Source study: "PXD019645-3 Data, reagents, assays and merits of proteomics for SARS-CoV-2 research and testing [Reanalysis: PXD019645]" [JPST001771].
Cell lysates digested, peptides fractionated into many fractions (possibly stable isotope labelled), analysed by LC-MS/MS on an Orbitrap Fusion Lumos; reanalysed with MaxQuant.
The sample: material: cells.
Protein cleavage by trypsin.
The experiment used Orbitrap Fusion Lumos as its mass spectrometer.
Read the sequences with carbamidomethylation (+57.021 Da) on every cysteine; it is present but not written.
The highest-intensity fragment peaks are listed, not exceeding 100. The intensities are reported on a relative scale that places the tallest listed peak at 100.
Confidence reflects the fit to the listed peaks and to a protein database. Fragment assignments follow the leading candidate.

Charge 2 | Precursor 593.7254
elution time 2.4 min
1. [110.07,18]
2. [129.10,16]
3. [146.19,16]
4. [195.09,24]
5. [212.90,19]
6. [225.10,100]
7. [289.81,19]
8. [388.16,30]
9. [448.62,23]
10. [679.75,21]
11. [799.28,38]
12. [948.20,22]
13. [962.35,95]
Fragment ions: y7 (799.28) | y8 (962.35) | b2 (225.10) | b3 (388.16) | y1-H2O (129.10) | immonium H (110.07)
Proposed sequence: SHYSCGGCMK
P(correct): 60%
Close rivals: nothing close